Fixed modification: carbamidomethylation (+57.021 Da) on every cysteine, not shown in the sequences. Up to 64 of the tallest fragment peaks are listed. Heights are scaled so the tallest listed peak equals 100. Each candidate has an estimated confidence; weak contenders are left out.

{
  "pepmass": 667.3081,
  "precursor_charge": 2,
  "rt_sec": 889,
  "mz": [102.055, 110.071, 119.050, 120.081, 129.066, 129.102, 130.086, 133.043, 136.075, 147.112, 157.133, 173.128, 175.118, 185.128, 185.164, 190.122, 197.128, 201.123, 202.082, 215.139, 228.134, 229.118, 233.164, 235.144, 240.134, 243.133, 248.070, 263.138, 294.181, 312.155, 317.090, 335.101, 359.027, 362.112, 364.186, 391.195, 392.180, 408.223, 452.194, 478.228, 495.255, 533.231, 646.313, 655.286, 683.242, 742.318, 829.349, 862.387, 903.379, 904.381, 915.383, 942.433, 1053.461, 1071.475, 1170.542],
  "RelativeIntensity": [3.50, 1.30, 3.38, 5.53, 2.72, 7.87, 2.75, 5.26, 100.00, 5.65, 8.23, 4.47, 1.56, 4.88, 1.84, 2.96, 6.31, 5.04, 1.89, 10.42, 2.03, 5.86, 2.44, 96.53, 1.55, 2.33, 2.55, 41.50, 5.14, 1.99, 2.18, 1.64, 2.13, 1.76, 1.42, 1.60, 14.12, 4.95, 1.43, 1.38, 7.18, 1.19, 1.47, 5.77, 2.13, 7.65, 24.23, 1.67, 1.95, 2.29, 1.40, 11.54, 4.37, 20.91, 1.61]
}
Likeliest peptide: YVEISSCSNFK (99%)
Modified residues: only the fixed ones | Error: -0.3 ppm | Protein match: Serine--tRNA ligase (serS, F4LTB8) | Position in protein: 347-357 | Measured neutral mass: 1332.602 Da | Order not fixed by the main ion series: none
Peak identities: 147.112 -> y1+; 294.181 -> y2+; 408.223 -> y3+; 495.255 -> y4+; 655.286 -> y5+; 742.318 -> y6+; 829.349 -> y7+; 942.433 -> y8+; 1071.475 -> y9+; 1170.542 -> y10+; 263.138 -> b2+; 392.180 -> b3+; 129.102 -> y1-H2O+; 130.086 -> y1-NH3+; 391.195 -> y3-NH3+; 478.228 -> y4-NH3+; 1053.461 -> y9-H2O+; 235.144 -> a2+; 364.186 -> a3+; 173.128 -> IS-CO internal; 201.123 -> IS internal; 202.082 -> SN internal; 215.139 -> EI-CO internal; 229.118 -> VE internal; 243.133 -> EI internal; 248.070 -> SC internal; 317.090 -> SSC-H2O internal; 335.101 -> SSC internal; 362.112 -> CSN internal; 102.055 -> imm E; 120.081 -> imm F; 133.043 -> imm C(cam); 136.075 -> imm Y

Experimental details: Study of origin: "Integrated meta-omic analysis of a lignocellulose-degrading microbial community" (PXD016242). The sample: organism: SEM1b microbial consortium (Ruminiclostridium thermocellum, Coprothermobacter proteolyticus, Methanothermobacter thermautotrophicus and others); material: cells from culture; medium: spruce cellulose medium; time: 18 h. Digested with trypsin. Fragment spectra were generated by HCD and measured on Q Exactive.